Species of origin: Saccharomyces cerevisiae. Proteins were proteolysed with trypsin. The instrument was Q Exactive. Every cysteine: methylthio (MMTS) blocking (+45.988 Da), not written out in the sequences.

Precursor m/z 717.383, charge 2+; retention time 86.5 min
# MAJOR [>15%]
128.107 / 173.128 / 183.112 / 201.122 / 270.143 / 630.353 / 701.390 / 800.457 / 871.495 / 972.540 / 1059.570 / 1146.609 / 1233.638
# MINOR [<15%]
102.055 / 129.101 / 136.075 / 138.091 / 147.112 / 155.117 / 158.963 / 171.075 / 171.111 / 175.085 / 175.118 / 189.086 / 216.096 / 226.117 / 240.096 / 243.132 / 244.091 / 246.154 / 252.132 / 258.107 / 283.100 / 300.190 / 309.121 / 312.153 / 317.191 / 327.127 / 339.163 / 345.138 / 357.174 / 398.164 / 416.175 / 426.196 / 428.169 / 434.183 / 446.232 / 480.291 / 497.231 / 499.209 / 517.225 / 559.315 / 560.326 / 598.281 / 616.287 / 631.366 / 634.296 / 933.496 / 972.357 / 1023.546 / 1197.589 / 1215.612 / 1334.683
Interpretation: VTSSSTAVAALEAAR (99%)
PTMs: none; Chemical formula: C59H104N18O23; Theoretical neutral mass: 1432.7522 Da; Intensity explained: 79%; Backbone bonds with an ion: 14 of 14; Protein's organism: Saccharomyces cerevisiae; Cleavage: one end was not made by the enzyme; Stretches of unproven order: none
Fragment assignments:
175.118	y1
246.154	y2
317.191	y3
446.232	y4
559.315	y5
630.353	y6
701.390	y7
800.457	y8
871.495	y9
972.540	y10
1059.570	y11
1146.609	y12
1233.638	y13
1334.683	y14
201.122	b2
634.296	b7
1215.612	y13-H2O
183.112	b2-H2O
270.143	b3-H2O
357.174	b4-H2O
616.287	b7-H2O
173.128	a2
171.075	internal TS-H2O
171.111	internal AV
189.086	internal TS
243.132	internal LE
102.055	imm. E